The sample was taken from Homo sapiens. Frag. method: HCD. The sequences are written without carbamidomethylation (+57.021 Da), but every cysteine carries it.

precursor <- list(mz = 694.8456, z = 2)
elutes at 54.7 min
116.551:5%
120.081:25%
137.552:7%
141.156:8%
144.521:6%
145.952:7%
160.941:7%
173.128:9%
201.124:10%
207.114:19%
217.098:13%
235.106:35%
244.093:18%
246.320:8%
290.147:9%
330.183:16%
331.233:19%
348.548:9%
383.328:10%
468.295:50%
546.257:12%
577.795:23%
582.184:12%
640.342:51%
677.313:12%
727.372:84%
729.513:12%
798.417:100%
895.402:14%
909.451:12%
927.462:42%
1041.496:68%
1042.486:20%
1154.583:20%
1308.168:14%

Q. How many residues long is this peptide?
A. The peptide is 13 residues long.

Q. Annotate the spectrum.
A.
* 798.417 = y8
* 727.372 = y7
* 1041.496 = y10
* 640.342 = y6
* 468.295 = y4
* 927.462 = y9
* 235.106 = b2
* 120.081 = imm F
* 577.795 = y11^2+
* 1154.583 = y11
* 207.114 = a2
* 331.233 = y3
* 244.093 = internal NE
* 330.183 = b3-H2O
* 217.098 = b2-H2O
* 909.451 = y9-H2O
* 201.124 = internal SL
* 173.128 = internal SL-CO

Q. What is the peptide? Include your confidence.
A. FSLNEASGDHALK, very high